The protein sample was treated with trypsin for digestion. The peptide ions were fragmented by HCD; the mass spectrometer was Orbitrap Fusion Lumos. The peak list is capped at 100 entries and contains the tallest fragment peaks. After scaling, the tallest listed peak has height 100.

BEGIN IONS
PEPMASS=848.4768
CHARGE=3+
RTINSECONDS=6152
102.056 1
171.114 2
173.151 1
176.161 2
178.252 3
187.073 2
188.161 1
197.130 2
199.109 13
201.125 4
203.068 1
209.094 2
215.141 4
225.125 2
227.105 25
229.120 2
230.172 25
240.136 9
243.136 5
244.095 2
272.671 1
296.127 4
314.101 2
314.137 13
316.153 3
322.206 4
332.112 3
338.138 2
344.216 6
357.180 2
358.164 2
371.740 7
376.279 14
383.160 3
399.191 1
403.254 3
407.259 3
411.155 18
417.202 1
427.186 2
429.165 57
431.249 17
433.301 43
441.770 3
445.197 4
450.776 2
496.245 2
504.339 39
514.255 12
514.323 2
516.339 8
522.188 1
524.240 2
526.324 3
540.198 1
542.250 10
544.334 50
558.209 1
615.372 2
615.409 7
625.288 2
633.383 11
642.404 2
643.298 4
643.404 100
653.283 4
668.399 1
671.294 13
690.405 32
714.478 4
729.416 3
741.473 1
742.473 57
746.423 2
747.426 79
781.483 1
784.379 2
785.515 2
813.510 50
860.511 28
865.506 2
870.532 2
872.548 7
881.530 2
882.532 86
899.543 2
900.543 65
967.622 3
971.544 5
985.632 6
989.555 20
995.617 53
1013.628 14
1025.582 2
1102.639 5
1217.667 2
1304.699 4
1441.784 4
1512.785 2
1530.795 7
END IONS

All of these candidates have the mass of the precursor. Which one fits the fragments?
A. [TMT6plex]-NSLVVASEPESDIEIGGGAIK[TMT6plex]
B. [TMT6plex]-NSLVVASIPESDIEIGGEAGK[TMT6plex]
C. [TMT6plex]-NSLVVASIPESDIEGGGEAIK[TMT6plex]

[TMT6plex]-NSLVVASIPESDIEIGGEAGK[TMT6plex] (B).

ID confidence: confident, 99%
Ion assignments: 102.056 (Imm-E); 171.114 (internal VA); 187.073 (internal GE); 199.109 (internal PE-CO); 201.125 (internal SL); 203.068 (internal SD); 209.094 (internal PE-H2O); 215.141 (internal IE-CO); 225.125 (internal IE-H2O); 227.105 (internal PE); 229.120 (internal DI); 230.172 (cleaved tag); 243.136 (internal IE); 244.095 (internal GGE); 296.127 (internal PES-H2O); 314.101 (internal ESD-H2O); 314.137 (internal PES); 316.153 (internal SDI); 332.112 (internal ESD); 344.216 (b1); 357.180 (internal EIGG); 358.164 (internal DIE); 376.279 (y1); 403.254 (a2); 429.165 (internal PESD); 431.249 (b2); 433.301 (y2); 445.197 (internal ESDI); 504.339 (y3); 516.339 (a3); 526.324 (b3-H2O); 542.250 (internal PESDI); 544.334 (b3); 615.372 (y4-H2O); 615.409 (a4); 633.383 (y4); 643.404 (b4); 671.294 (internal PESDIE); 690.405 (y5); 714.478 (a5); 729.416 (y6-H2O); 742.473 (b5); 747.426 (y6); 785.515 (a6); 813.510 (b6); 860.511 (y7); 872.548 (a7); 882.532 (b7-H2O); 900.543 (b7); 971.544 (y8-H2O); 985.632 (a8); 989.555 (y8); 995.617 (b8-H2O); 1013.628 (b8); 1102.639 (y9); 1217.667 (y10); 1304.699 (y11); 1441.784 (b12); 1512.785 (y13-H2O); 1530.795 (y13)